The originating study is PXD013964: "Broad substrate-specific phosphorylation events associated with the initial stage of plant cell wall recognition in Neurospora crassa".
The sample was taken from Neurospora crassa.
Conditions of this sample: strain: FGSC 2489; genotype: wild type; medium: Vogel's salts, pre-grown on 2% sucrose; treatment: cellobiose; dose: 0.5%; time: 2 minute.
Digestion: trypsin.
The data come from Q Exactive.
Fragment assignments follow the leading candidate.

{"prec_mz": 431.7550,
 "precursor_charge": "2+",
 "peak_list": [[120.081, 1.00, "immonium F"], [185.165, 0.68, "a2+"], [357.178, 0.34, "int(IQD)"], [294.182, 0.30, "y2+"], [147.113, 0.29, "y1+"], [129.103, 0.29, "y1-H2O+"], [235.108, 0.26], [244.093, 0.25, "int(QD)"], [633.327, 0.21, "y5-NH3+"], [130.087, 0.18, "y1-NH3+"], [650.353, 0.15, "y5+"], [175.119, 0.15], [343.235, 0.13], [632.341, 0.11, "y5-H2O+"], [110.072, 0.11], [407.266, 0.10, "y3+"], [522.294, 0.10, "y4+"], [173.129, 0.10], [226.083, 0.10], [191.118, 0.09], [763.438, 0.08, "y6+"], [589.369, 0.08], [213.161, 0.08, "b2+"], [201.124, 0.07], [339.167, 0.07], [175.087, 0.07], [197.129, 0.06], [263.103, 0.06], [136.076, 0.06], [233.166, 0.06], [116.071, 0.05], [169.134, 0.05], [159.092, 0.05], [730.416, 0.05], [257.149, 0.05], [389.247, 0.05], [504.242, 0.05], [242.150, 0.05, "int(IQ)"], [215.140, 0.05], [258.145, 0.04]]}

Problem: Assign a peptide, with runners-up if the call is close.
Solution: VIQDIFK
Assignment confidence: confident, 99%
Runners-up: none